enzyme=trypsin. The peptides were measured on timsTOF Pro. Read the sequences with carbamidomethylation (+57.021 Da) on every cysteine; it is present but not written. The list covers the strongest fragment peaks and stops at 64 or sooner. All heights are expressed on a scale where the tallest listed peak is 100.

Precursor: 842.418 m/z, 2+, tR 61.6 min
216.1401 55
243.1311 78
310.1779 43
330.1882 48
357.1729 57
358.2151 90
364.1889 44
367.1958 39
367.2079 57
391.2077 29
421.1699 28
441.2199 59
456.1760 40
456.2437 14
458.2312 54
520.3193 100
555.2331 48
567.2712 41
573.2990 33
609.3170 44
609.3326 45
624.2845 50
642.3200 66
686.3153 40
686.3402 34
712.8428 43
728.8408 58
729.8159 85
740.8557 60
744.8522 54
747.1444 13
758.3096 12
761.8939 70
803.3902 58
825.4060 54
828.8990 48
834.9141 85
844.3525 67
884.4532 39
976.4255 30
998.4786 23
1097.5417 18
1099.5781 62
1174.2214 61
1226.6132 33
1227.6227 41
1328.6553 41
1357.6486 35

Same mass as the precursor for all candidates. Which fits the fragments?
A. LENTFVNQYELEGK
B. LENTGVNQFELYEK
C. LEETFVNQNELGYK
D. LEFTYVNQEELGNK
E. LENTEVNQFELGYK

E, that is, LENTEVNQFELGYK.

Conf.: near certain
Fragment annotation:
243.1311: b2
310.1779: y2
357.1729: b3
367.1958: y3
458.2312: b4
609.3170: y5
686.3402: b6
712.8428: y12-NH3^2
884.4532: y7
998.4786: y8
1097.5417: y9
1226.6132: y10
1227.6227: y10 isotope
1357.6486: b12-NH3